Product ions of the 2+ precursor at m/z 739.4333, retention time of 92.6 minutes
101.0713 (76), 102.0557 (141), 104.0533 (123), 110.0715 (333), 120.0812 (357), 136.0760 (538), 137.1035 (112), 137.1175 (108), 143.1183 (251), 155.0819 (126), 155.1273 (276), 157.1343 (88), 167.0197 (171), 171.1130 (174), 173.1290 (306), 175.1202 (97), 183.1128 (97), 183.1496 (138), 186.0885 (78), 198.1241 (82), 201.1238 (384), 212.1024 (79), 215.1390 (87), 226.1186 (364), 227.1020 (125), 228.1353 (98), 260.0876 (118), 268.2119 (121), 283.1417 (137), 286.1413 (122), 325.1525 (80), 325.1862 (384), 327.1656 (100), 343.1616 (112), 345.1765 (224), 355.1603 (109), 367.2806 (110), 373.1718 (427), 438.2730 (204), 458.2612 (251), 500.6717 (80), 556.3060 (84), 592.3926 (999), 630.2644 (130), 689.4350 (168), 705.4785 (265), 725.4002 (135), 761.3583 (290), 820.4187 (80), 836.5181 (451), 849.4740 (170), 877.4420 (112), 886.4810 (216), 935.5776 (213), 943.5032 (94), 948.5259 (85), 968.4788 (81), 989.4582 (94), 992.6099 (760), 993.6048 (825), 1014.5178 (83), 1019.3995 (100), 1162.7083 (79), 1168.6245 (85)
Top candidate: LSDGIGVMLPQVLK(+8.01) (very strong, 99%)
Mods: a heavy SILAC label on K14
Molecular formula: C60[13C]6H116N14[15N]2O19S
Precursor mass error: +3.7 ppm
Explained intensity: 55%
Backbone bonds with an ion: 11 of 13
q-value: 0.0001
Protein: DNA mismatch repair protein Msh6 (MSH6, P52701)
Protein's organism: Homo sapiens
Explained peaks:
- 155.1273: y1
- 268.2119: y2
- 367.2806: y3
- 592.3926: y5
- 705.4785: y6
- 836.5181: y7
- 935.5776: y8
- 992.6099: y9
- 1162.7083: y11
- 201.1238: b2
- 373.1718: b4
- 886.4810: b9
- 137.1175: y1-H2O
- 183.1128: b2-H2O
- 355.1603: b4-H2O
- 173.1290: a2
- 345.1765: a4
- 228.1353: internal-GIG
- 260.0876: internal-SDG
- 286.1413: internal-DGI
- 325.1862: internal-PQV
- 343.1616: internal-DGIG
- 438.2730: internal-LPQV
- 101.0713: Imm-Q
- 104.0533: Imm-M
- 993.6048: y9 M+1

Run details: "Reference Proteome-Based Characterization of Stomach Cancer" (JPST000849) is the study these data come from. organism=Homo sapiens. Sample conditions: strain: SNU-1; material: cells; health: stomach cancer; fraction: fraction 7. Protein cleavage by trypsin. How were the spectra acquired? On Q Exactive, using HCD.